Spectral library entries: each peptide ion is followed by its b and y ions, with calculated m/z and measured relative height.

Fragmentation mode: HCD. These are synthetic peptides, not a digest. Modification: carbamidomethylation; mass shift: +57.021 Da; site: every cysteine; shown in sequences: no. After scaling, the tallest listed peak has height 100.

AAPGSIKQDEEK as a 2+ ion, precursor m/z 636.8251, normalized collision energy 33
143.081 -- 3 = b2
147.113 -- 4 = y1
240.134 -- 1 = b3
276.155 -- 5 = y2
405.198 -- 3 = y3
488.751 -- 2 = y8++
517.262 -- 5 = y9++
520.225 -- 1 = y4
565.788 -- 100 = y10++
601.307 -- 7 = y11++
648.284 -- 3 = y5
776.378 -- 6 = y6
889.463 -- 2 = y7
976.495 -- 3 = y8
997.495 -- 1 = b10
1033.516 -- 6 = y9
1130.569 -- 7 = y10

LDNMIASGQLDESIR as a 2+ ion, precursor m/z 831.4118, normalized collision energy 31
175.119 -- 6 = y1
229.118 -- 8 = b2
288.203 -- 2 = y2
343.161 -- 54 = b3
375.235 -- 7 = y3
474.202 -- 25 = b4
504.278 -- 13 = y4
587.286 -- 6 = b5
619.305 -- 8 = y5
658.323 -- 2 = b6
732.389 -- 8 = y6
860.447 -- 5 = y7
917.469 -- 27 = y8
1004.501 -- 50 = y9
1075.538 -- 100 = y10
1188.622 -- 31 = y11
1319.662 -- 5 = y12
1433.705 -- 1 = y13

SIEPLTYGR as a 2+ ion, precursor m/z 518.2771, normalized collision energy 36
175.119 -- 6 = y1
201.123 -- 32 = b2
232.140 -- 9 = y2
330.166 -- 3 = b3
353.698 -- 7 = y6++
395.204 -- 17 = y3
496.251 -- 38 = y4
609.336 -- 20 = y5
706.388 -- 100 = y6
835.431 -- 30 = y7

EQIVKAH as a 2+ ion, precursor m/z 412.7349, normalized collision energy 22
156.077 -- 42 = y1
227.114 -- 17 = y2
258.108 -- 43 = b2
284.184 -- 10 = y5++
348.214 -- 10 = y6++
355.209 -- 37 = y3
371.193 -- 10 = b3
454.277 -- 68 = y4
567.361 -- 100 = y5
669.393 -- 12 = b6

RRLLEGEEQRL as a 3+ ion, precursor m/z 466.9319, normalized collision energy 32
132.102 -- 8 = y1
157.108 -- 9 = b2++
213.650 -- 4 = b3++
270.192 -- 4 = b4++
288.203 -- 6 = y2
313.210 -- 2 = b2
334.714 -- 32 = b5++
363.224 -- 6 = b6++
416.262 -- 50 = y3
427.746 -- 38 = b7++
492.267 -- 100 = b8++
545.304 -- 35 = y4
556.296 -- 30 = b9++
621.844 -- 2 = y10++
674.347 -- 10 = y5
731.368 -- 50 = y6
860.411 -- 16 = y7
973.495 -- 5 = y8
1086.579 -- 2 = y9

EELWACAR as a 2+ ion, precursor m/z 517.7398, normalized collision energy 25
175.119 -- 2 = y1
246.156 -- 6 = y2
259.092 -- 32 = b2
332.155 -- 20 = y5++
372.177 -- 10 = b3
388.697 -- 15 = y6++
406.187 -- 28 = y3
477.224 -- 100 = y4
558.256 -- 2 = b4
663.303 -- 73 = y5
776.387 -- 37 = y6
905.430 -- 1 = y7

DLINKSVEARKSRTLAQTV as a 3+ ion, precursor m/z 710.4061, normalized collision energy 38
118.086 -- 8 = y1
219.134 -- 10 = y2
229.118 -- 57 = b2
342.202 -- 7 = b3
615.867 -- 43 = y11++
671.372 -- 3 = b6
680.389 -- 5 = y12++
729.923 -- 15 = y13++
770.441 -- 5 = b7
773.439 -- 65 = y14++
788.462 -- 5 = y7
837.487 -- 43 = y15++
875.495 -- 5 = y8
894.508 -- 100 = y16++
899.483 -- 3 = b8
951.050 -- 35 = y17++
1003.589 -- 7 = y9